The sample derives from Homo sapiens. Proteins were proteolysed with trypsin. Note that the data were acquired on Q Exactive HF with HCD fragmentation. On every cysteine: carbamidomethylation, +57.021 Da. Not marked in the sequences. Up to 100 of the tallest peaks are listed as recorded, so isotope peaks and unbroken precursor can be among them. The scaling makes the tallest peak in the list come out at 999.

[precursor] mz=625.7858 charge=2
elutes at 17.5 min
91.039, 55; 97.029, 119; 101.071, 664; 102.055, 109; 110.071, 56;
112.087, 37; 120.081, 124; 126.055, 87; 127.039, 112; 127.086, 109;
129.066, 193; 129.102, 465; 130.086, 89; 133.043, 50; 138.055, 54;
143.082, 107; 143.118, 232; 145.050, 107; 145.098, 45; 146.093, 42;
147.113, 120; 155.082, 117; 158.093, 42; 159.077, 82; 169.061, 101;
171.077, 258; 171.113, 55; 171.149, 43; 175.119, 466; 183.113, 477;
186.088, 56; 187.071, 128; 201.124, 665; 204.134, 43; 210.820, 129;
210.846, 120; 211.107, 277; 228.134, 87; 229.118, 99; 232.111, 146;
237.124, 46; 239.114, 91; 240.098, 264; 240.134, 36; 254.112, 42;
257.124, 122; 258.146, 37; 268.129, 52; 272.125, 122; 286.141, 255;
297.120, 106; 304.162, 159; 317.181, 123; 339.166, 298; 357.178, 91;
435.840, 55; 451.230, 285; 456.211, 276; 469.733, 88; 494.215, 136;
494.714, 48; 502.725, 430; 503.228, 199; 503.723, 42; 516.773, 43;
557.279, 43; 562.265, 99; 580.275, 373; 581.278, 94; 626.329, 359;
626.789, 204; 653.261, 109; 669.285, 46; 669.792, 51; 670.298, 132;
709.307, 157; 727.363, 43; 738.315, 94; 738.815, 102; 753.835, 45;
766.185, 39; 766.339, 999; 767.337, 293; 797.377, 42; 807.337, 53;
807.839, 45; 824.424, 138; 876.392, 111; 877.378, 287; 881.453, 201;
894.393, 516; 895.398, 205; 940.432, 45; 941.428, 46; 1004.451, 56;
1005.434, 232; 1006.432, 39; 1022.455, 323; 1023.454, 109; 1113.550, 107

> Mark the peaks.
175.119 y1 +R
304.162 y2 +E
451.230 y3 +F
580.275 y4 +E
766.339 y6 +GE
894.393 y7 +Q
1022.455 y8 +Q
229.118 b2 +EV
357.178 b3 +Q
158.093 y1-NH3
562.265 y4-H2O
876.392 y7-H2O
1004.451 y8-H2O
1005.434 y8-NH3
502.725 y8-H2O²⁺
211.107 b2-H2O
339.166 b3-H2O
102.055 a1
201.124 a2
159.077 int. GE-CO
169.061 int. GE-H2O
186.088 int. QG
187.071 int. GE
228.134 int. VQ
257.124 int. QQ
101.071 imm Q
112.087 imm R-NH3
120.081 imm F
503.228 y8-H2O²⁺ M+1
581.278 y4 M+1
767.337 y6 M+1
895.398 y7 M+1
1006.432 y8-NH3 M+1
1023.454 y8 M+1

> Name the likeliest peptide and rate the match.
EVQQGEEFER
Conf.: 99%
Other contenders: -

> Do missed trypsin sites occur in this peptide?
It has none.

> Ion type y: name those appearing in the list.
y1, y2, y3, y4, y6, y7 and y8.

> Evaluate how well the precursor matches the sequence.
Calc. m/z 625.7860, error -0.4 ppm.

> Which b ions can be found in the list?
b2 and b3.